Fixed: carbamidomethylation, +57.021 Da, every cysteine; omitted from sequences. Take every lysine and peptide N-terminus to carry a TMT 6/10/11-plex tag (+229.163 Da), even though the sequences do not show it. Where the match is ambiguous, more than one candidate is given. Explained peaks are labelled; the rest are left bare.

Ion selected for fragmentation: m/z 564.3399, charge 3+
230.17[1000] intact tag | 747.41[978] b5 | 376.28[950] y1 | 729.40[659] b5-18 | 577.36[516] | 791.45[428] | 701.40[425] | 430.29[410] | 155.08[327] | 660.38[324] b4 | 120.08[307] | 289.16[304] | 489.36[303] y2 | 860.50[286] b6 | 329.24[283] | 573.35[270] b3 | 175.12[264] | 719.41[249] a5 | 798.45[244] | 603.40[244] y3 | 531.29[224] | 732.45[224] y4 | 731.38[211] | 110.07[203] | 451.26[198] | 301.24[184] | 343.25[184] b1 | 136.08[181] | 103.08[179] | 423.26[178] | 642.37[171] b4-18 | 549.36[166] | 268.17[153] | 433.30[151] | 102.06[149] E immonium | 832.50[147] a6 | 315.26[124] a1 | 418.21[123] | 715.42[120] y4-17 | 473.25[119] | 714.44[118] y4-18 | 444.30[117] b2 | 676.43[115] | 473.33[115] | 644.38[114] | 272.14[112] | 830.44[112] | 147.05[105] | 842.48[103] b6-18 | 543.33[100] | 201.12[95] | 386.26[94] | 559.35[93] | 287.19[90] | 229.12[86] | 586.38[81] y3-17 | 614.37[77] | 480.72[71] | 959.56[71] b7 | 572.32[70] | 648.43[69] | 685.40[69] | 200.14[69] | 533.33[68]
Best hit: ITESSIVENLK
Certainty: 0.99
PTMs: only the fixed ones
Chemical formula: C69[13C]8H133N15[15N]2O24
Theoretical neutral mass: 1689.9918 Da
Bonds covered: 10 of 10
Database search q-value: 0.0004
Species: Mus musculus
Measured neutral mass: 1689.998 Da
Residues the ladder does not order: none
Probably mixed in: VTFVDTPGIIENR/3 at m/z 563.99, with 175.12 -> y1; 289.16 -> y2; 418.21 -> y3; 430.29 -> b2; 531.29 -> y4; 577.36 -> b3; 644.38 -> y5; 701.40 -> y6; 791.45 -> b5; 798.45 -> y7

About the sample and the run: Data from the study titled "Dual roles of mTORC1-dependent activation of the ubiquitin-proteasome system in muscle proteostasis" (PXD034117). The specimen is from Mus musculus. Recorded for this sample: material: skeletal muscle. Protease for the digest: trypsin. MS instrument: Q Exactive HF.